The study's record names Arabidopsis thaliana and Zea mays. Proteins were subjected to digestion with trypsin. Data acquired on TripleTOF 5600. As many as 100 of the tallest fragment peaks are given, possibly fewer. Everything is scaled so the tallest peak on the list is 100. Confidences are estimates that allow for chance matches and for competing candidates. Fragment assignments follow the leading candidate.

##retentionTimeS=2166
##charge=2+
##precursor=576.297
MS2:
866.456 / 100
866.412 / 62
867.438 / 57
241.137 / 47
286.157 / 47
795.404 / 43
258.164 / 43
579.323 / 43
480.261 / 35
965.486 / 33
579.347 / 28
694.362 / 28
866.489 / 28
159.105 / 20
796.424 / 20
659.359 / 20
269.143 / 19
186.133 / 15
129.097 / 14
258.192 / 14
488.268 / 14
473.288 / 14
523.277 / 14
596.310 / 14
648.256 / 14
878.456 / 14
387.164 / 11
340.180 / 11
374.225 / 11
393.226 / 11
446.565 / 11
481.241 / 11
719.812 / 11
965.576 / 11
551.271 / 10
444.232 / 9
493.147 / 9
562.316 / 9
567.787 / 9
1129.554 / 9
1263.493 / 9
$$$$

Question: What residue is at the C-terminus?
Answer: Arginine, i.e. R.

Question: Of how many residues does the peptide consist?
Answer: 10 residues long.

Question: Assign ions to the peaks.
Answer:
- 258.164: a2
- 286.157: b2
- 393.226: y3
- 480.261: y4
- 562.316: y5-NH3
- 567.787: parent-NH3++
- 579.323: y5
- 694.362: y6
- 795.404: y7
- 866.456: y8
- 965.486: y9

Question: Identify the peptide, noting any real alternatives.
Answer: {"WVATDVSFAR": "99%"}